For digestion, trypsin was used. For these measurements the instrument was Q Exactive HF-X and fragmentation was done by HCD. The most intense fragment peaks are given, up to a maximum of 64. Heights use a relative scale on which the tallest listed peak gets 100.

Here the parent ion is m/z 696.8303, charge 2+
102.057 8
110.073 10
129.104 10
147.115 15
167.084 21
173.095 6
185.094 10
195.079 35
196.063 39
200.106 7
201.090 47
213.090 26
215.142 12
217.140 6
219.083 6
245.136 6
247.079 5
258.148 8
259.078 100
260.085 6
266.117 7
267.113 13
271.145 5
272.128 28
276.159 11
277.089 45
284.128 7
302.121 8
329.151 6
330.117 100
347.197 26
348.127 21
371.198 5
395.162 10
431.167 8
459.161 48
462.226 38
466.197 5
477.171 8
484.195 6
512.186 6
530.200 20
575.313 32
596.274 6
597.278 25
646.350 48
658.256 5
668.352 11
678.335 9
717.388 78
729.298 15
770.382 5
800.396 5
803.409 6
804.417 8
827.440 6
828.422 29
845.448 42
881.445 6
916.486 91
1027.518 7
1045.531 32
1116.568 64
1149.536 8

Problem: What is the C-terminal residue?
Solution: Lysine, written K.

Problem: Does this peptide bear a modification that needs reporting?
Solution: Yes, specifically oxidation on M2.

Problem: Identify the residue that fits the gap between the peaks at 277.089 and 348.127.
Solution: The residue matching the gap of 71.038 is alanine (A), residue mass 71.037.

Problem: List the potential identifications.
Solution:
* EM(ox)AEAQAALDAEK (confidence 0.99)

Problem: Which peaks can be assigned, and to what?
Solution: b3-H2O = 330.117 | b2-H2O = 259.078 | y9 = 916.486 | y7 = 717.388 | y11 = 1116.568 | b4-H2O = 459.161 | y6 = 646.350 | int. AE = 201.090 | b2 = 277.089 | y8 = 845.448 | y4 = 462.226 | y5 = 575.313 | y10 = 1045.531 | y8-NH3 = 828.422 | int. AEA = 272.128 | b2-CH4SO = 213.090 | y3 = 347.197 | b3 = 348.127 | b5-H2O = 530.200 | b7-H2O = 729.298 | y1 = 147.115 | y2 = 276.159 | y1-H2O = 129.104 | a1 = 102.057 | y2-H2O = 258.148 | b4 = 477.171 | int. AQ = 200.106 | b3-CH4SO = 284.128 | y10-H2O = 1027.518 | int. AE-CO = 173.095 | y8-H2O = 827.440 | int. M(ox)A = 219.083 | int. EAQ = 329.151 | b6-H2O = 658.256 | int. AQA = 271.145 | int. AALD = 371.198

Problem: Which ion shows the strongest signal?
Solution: At m/z 330.117 the ion is b3-H2O, which denotes the first 3 residues (EMA), charge 1+ after loss of water.

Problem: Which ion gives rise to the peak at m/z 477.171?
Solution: The ion b4 accounts for m/z 477.171: the first 4 residues (EMAE), charge 1+.